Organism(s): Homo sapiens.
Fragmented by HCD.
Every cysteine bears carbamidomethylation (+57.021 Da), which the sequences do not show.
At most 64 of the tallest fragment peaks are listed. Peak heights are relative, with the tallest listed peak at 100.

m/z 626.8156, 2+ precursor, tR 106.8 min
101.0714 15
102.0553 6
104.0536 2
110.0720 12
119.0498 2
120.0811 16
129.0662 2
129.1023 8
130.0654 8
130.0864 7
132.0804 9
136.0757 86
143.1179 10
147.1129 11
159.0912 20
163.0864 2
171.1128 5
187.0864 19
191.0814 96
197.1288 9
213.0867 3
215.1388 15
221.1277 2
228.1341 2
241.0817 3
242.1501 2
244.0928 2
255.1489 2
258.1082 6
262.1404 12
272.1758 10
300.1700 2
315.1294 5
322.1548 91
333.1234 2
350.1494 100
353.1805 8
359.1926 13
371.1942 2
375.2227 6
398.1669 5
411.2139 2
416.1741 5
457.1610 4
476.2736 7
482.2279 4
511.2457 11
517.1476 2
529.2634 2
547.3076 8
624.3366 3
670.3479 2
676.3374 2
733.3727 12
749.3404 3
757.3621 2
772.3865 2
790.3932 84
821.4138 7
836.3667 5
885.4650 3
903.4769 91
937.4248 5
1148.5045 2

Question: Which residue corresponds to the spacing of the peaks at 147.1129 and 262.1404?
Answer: Subtraction gives 115.0275, which matches the residue mass of aspartate (D) (115.0269).

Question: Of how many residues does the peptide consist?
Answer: 11 amino acid residues.

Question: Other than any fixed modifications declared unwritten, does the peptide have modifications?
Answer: None.

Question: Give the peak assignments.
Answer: 147.1129 y(1), 262.1404 y(2), 375.2227 y(3), 476.2736 y(4), 547.3076 y(5), 733.3727 y(7), 790.3932 y(8), 903.4769 y(9), 350.1494 b(2), 129.1023 y(1)-H2O, 130.0864 y(1)-NH3, 772.3865 y(8)-H2O, 885.4650 y(9)-H2O, 322.1548 a(2), 143.1179 internal IG-CO, 171.1128 internal IG, 197.1288 internal TL-H2O, 215.1388 internal TL, 228.1341 internal IGG, 244.0928 internal GGE, 258.1082 internal GEA, 272.1758 internal WI-CO, 300.1700 internal WI, 315.1294 internal GGEA, 102.0553 imm E, 136.0757 imm Y, 159.0912 imm W

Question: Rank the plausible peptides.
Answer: YWIGGEATLDK
Estimated probability: 99%